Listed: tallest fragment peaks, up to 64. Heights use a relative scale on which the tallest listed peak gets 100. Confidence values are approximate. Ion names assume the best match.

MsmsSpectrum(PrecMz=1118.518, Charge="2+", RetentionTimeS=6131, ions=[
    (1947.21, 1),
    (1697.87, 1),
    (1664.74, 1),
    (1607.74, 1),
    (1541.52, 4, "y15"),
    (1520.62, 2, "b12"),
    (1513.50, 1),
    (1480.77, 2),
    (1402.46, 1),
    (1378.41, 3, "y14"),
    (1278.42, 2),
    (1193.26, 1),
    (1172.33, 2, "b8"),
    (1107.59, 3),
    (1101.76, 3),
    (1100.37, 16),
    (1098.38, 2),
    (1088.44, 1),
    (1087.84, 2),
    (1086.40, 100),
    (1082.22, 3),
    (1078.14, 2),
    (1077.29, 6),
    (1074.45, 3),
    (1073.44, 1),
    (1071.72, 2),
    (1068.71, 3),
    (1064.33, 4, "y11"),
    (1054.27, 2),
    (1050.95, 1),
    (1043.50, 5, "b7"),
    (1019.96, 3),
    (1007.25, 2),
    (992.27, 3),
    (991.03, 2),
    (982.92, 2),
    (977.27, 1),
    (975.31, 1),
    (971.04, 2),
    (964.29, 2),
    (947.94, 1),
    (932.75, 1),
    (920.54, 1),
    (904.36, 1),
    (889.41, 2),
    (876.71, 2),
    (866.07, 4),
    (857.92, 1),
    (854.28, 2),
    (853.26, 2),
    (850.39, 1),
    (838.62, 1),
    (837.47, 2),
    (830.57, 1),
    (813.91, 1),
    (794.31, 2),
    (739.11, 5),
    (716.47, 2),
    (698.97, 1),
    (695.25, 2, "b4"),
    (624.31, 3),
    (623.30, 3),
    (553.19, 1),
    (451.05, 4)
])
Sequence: (tmtpro)-SM(ox)GVYGQESGGFSGPGENR
Match confidence: fairly high, 90%
Monoisotopic mass: 2235.0187 Da
Bond coverage: 5 of 18
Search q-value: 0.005
Taxon: Mus musculus
Peptide ends: one end was not made by the enzyme
Order taken from the database: S1-V4, G6-Q7, S9-F12, S13-R19

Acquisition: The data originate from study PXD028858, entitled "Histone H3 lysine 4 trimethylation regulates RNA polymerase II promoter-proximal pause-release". Sample source (organism): Mus musculus. Conditions of this sample: strain: E14 embryonic stem cells, DPY30-mAID; material: cells; extract: immunoprecipitate; mixed conditions: vehicle (DMSO) 0 h and auxin 8 h; anti-RNA polymerase II and IgG control pull-downs. Proteolytic enzyme: trypsin. The peptide ions were fragmented by CID; the mass spectrometer was Orbitrap Fusion Lumos. Fragment m/z values are accurate only to about 0.5.